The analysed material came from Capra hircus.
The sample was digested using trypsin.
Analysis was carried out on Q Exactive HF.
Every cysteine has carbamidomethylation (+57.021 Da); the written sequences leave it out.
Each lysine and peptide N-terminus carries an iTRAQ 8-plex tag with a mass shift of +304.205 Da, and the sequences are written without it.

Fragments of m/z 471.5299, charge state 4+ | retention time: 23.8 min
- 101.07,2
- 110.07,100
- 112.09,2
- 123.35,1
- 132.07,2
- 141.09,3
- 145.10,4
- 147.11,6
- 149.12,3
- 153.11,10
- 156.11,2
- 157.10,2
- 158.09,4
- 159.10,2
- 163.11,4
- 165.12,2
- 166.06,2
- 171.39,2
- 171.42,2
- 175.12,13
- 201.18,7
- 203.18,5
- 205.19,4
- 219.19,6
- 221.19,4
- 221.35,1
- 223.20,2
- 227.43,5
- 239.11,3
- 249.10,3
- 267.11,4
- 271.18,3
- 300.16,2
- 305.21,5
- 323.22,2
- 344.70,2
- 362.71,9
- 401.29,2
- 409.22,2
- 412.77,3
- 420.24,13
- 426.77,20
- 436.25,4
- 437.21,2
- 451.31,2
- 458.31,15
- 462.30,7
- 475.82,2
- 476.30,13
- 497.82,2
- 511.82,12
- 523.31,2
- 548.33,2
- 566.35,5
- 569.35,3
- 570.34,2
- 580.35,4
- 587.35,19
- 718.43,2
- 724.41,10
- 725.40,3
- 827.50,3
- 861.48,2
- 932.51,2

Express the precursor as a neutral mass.
It comes to 1882.090 Da, via (m/z − 1.00728) × 4.

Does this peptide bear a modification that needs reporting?
No, none.

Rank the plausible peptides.
DKVAHHEGLIR
P(correct): 99%

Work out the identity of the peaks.
110.07 immonium H | 112.09 immonium R-17 | 158.09 y1-17 | 175.12 y1 | 239.11 int HE-28 | 249.10 int HE-18 | 267.11 int HE | 271.18 y2-17 | 300.16 int EGL | 362.71 y6^2 | 401.29 y3 | 420.24 b1 | 426.77 b2^2 | 437.21 int HEGL | 458.31 y4 | 476.30 b3^2 | 511.82 b4^2 | 569.35 y5-18 | 570.34 b10^3 | 580.35 b5^2 | 587.35 y5 | 724.41 y6 | 861.48 y7 | 932.51 y8

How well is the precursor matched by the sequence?
Calc. m/z 471.5322, error -5.0 ppm.